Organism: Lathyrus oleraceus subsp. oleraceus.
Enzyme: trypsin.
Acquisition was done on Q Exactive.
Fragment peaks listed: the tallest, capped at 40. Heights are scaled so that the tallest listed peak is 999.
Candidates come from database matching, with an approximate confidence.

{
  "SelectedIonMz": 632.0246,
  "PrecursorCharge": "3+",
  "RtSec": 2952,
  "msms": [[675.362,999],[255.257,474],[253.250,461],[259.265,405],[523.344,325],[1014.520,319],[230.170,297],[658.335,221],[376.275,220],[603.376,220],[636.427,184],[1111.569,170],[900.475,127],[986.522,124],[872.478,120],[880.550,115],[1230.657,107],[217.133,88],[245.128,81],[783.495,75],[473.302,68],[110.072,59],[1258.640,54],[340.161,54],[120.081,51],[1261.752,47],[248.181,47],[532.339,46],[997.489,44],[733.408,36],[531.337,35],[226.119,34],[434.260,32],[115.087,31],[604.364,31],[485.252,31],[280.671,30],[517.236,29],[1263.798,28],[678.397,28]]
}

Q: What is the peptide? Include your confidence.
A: [TMT6plex]-SRSDPQNPFIFK[TMT6plex]
Conf.: 99%
Competing matches: nothing close

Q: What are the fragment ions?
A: 675.362 (b4); 523.344 (y2); 1014.520 (b7); 230.170 (whole tag); 658.335 (b4-NH3); 376.275 (y1); 636.427 (y3); 1111.569 (b8); 900.475 (b6); 986.522 (a7); 872.478 (a6); 880.550 (y5); 217.133 (PF-CO internal); 245.128 (PF internal); 783.495 (y4); 473.302 (b2); 1258.640 (b9); 340.161 (PQN internal); 120.081 (imm F); 532.339 (a3); 997.489 (b7-NH3); 226.119 (PQ internal); 280.671 (b3(2+))

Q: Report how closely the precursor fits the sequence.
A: By calculation the m/z is 632.0244, which means an error of +0.3 ppm.

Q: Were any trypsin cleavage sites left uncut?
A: 1, located after R2.